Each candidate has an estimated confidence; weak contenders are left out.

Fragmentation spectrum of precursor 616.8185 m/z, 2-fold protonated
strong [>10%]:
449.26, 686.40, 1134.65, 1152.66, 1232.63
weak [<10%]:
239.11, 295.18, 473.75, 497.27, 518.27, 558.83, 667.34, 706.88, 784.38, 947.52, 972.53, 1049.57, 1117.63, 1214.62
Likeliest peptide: LGGGGLR(+6.02)S(+79.97)PGGGR(+6.02) (prob. 0.85)
Elemental formula: C34[13C]12H82N19O18P | Theoretical neutral mass: 1231.6225 Da | Precursor mass error: -0.1 ppm | Explained intensity: 31% | Bonds covered: 2 of 12 | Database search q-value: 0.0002 | Species: Homo sapiens | Order not shown by the fragments: L1-S8, P9-G10, G11-R13
Assignments: 295.18 -> y3; 449.26 -> y5; 518.27 -> y6-H3PO4; 686.40 -> b8-H3PO4; 784.38 -> b8; 1232.63 -> parent

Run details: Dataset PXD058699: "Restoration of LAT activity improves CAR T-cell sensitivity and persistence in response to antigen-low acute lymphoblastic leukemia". The sample analysed here came from Homo sapiens. Enzyme used for proteolysis: trypsin. Acquired on Q Exactive HF-X. These are deconvoluted peaks, so an ion of higher charge, the precursor included, can appear at its 1+ m/z.